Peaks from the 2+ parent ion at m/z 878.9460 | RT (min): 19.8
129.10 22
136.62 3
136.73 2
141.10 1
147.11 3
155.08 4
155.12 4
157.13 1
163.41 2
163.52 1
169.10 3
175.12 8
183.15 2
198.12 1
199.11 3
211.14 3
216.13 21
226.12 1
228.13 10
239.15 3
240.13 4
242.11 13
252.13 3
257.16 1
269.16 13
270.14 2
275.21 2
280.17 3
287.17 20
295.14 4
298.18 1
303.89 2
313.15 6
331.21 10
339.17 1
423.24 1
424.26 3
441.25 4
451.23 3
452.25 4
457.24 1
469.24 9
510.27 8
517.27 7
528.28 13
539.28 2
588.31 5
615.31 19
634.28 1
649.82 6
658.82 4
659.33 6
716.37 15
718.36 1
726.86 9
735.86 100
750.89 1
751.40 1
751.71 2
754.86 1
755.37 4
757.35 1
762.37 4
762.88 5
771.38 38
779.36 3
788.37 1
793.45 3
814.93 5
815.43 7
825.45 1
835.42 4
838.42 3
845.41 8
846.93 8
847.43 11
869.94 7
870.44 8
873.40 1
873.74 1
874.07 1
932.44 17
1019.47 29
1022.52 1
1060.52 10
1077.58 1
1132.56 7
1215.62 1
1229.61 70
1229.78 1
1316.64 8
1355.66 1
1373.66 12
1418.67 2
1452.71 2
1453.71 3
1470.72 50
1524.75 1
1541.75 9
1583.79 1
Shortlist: {"SKAPGSPLSSEGAAGEGVR": 0.99}
Monoisotopic mass: 1755.8751 Da
Mass error: +1.3 ppm
Cleavages seen: 15 of 18
Protein: CapZ-interacting protein (RCSD1, Q6JBY9)
Species: Homo sapiens
Neutral mass: 1755.877 Da
Residues whose order the peaks leave open: G12-A13, G15-E16, G17-V18
Fragment annotation: 141.10 internal AP-CO | 155.08 internal PG | 169.10 internal AP | 175.12 y1 | 183.15 internal PL-CO | 198.12 b2-H2O | 199.11 b2-NH3 | 211.14 internal PL | 216.13 b2 | 226.12 internal APG | 242.11 internal PGS | 257.16 y2-NH3 | 269.16 b3-H2O | 270.14 b3-NH3 | 280.17 internal SPL-H2O | 287.17 b3 | 298.18 internal SPL | 313.15 internal APGS | 331.21 y3 | 339.17 internal PGSP | 423.24 b5-H2O | 441.25 b5 | 452.25 internal PGSPL | 510.27 b6-H2O | 517.27 y5 | 528.28 b6 | 539.28 internal PGSPLS | 588.31 y6 | 615.31 y13^2+ | 649.82 y14-H2O^2+ | 658.82 y14^2+ | 659.33 y14^2+ isotope | 716.37 y8 | 726.86 y16-H2O^2+ | 735.86 y16^2+ | 762.37 y17-H2O^2+ | 762.88 y17-H2O^2+ isotope | 771.38 y17^2+ | 825.45 b9 | 835.42 y18^2+ | 845.41 y9 | 869.94 precursor-H2O^2+ | 870.44 precursor-H2O^2+ isotope | 932.44 y10 | 1019.47 y11 | 1132.56 y12 | 1229.61 y13 | 1316.64 y14 | 1355.66 y15-H2O | 1373.66 y15 | 1452.71 y16-H2O | 1470.72 y16 | 1541.75 y17

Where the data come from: The sample is from Homo sapiens. Experimental condition: material: right atrium biopsy; clinical group: mitral valve regurgitation; fraction: 7. For digestion, trypsin was used. Run on Q Exactive, fragmented with HCD.